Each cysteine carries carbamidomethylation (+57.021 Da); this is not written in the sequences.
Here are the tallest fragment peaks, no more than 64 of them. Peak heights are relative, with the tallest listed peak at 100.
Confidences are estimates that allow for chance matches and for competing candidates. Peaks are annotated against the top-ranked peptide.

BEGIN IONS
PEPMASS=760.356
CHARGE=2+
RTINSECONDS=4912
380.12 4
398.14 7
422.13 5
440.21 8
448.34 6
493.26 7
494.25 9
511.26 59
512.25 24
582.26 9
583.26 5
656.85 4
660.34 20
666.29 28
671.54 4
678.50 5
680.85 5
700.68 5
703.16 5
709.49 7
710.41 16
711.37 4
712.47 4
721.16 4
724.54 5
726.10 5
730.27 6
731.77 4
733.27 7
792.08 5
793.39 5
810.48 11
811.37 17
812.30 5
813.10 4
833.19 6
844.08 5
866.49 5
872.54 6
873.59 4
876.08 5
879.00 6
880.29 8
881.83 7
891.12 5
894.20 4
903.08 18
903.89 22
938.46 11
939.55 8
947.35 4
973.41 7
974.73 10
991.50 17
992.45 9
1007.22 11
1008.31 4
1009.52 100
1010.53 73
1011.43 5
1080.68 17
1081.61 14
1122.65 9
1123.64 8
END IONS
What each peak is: 440.21 = y5, 582.26 = y7 +AA, 710.41 = y9 +GA, 811.37 = y10 +T, 1009.52 = y12 +PT, 1122.65 = y13 +L, 398.14 = b4, 709.49 = b7 +LPT, 810.48 = b8 +T, 938.46 = b10 +GA, 1080.68 = b12 +AA, 422.13 = y5-H2O, 380.12 = b4-H2O, 494.25 = b5-NH3, 511.26 = y6 or b5, 991.50 = b11-H2O or y12-H2O, 711.37 = y9 M+1, 812.30 = y10 M+1, 939.55 = b10 M+1, 1010.53 = y12 M+1, 1081.61 = b12 M+1
Proposed peptide: DGPQLPTTGAAAGGSGY (very likely)
Calculated mass: 1518.6951 Da | Bond coverage: 6 of 16 | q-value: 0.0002 | Protein match: Probable cytochrome b5 2 (oca8, Q9USM6) | Residues: 83-99 | Taxon: Schizosaccharomyces pombe | Observed mass: 1518.697 Da | Order taken from the database: D1-Q4, P6-T7, G9-A10, G13-Y17

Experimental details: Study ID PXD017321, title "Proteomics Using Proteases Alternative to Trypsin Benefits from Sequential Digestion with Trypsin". Species of origin: Schizosaccharomyces pombe OY26. The sample: strain: oy26; material: whole cell lysate; extract: in-gel digest with AspN. Proteolysis: Asp-N. Acquisition details: instrument LTQ Orbitrap Elite, fragmentation CID. The fragment scans are low resolution (about ±0.5 m/z).